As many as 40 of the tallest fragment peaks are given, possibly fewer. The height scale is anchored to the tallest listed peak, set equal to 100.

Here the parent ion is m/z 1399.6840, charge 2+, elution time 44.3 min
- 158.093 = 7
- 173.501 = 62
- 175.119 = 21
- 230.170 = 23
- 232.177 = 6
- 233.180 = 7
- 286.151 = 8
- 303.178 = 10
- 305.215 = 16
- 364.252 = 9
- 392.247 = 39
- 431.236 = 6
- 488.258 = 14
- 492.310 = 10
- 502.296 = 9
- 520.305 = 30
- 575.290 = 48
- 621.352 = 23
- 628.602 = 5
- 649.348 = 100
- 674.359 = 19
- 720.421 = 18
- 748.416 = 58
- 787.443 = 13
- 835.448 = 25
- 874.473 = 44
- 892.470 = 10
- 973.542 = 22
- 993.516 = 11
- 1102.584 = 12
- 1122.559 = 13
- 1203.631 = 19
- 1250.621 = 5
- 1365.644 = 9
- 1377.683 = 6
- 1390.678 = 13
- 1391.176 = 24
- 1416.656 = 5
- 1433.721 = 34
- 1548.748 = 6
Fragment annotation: y1 +R 175.119, y2 +Q 303.178, y3 +Q 431.236, y4 +G 488.258, y5 +S 575.290, y6 +V 674.359, y7 +L 787.443, y8 +S 874.473, y9 +V 973.542, y10 +E 1102.584, y11 +T 1203.631, y13 +TE 1433.721, y14 +D 1548.748, b1 +[TMTpro]-S 392.247, b2 +Q 520.305, b3 +E 649.348, b4 +V 748.416, b5 +S 835.448, b6 +G 892.470, b7 +T 993.516, b8 +E 1122.559, b9 +Q 1250.621, b10 +D 1365.644, y1-NH3 158.093, y2-NH3 286.151, b2-H2O 502.296, a1 364.252, a2 492.310, a3 621.352, a4 720.421, prec-H2O^2+ 1390.678, prec-NH3^2+ 1391.176, cleaved tag 305.215
Likeliest peptide: [TMTpro]-SQEVSGTEQDTETEVSLVSGQQR [99%]
Precursor mass error: -0.1 ppm | Cleavages seen: 21 of 22 | Protein: Ankyrin 1 (Ank1, A0A8I5ZJ94) | Taxon: Rattus norvegicus | Precursor neutral mass: 2797.353 Da | Order taken from the database: T11-E12

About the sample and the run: The sample analysed here came from Rattus norvegicus. Sample conditions: material: whole brain. Digest: trypsin. Fragment spectra were generated by HCD and measured on Orbitrap Fusion.